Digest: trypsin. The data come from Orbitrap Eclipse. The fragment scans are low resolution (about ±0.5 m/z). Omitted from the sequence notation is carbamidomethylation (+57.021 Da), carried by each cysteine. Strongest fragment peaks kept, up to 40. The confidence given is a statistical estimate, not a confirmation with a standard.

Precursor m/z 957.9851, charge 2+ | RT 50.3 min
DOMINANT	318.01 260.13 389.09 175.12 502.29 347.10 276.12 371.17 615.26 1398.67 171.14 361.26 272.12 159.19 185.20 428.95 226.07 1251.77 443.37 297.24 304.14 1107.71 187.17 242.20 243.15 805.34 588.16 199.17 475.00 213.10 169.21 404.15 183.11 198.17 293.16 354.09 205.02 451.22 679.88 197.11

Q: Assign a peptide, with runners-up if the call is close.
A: IGM(+15.99)AQFGSNYQSIIELK
Confidence: secure

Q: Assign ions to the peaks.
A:
171.14 → b2
242.20 → y2-H2O
260.13 → y2
318.01 → b3
389.09 → y3 or b4
502.29 → y4
615.26 → y5
1107.71 → y9
1251.77 → y11
1398.67 → y12